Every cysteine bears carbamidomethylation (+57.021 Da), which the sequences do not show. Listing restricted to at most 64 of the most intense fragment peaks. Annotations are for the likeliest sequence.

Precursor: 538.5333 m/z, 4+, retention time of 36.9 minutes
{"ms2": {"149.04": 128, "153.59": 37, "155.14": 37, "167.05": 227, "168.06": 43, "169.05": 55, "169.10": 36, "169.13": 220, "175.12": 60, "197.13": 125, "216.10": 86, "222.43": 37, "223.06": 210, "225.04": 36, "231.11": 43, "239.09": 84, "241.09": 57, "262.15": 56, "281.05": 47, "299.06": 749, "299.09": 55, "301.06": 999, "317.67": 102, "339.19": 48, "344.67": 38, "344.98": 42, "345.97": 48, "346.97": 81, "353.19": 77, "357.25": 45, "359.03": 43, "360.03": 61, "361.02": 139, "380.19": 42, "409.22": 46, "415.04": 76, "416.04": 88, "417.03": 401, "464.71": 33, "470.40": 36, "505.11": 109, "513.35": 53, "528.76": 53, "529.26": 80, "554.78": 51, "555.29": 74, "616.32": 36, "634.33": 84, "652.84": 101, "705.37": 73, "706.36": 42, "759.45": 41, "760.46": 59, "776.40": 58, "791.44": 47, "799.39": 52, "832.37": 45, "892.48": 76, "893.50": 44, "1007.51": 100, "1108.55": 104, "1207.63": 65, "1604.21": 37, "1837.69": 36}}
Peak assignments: b6(2+) (317.67), b7-NH3(2+) (344.67), b7(2+) (353.19), y3 (357.25), b8-NH3(2+) (380.19), y4 (513.35), y9(2+) (554.78), b6-H2O (616.32), b6 (634.33), y11(2+) (652.84), b7 (705.37), b8 (776.40), y6 (791.44), y7 (892.48), y8 (1007.51), y9 (1108.55), y10 (1207.63)
Candidate peptides:
- PLHTGQAAAPVTDTYDRPLK (prob. 99%)
Mods: none
Elemental formula: C95H151N27O30
Monoisotopic mass: 2150.1120 Da
Mass error: -3.7 ppm
Intensity explained: 18%
Bond coverage: 11 of 19
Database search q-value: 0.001
Species: Nitrospira moscoviensis

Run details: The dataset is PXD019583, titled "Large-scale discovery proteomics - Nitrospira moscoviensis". The biological material was derived from Nitrospira moscoviensis. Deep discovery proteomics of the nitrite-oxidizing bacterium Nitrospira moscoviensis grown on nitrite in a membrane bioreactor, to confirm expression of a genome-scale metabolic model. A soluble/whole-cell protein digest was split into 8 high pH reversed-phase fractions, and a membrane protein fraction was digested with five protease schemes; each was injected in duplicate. Experimental condition: run type: fraction series; strain: M-1; genome: NZ_CP011801.1; material: cells; medium: NOB mineral salts medium with nitrite; setting: membrane bioreactor, steady state; extract: soluble protein fraction, high pH reversed-phase fractionated; fraction: high pH fraction 4. The digestion used trypsin. What were the spectra measured on? Q Exactive.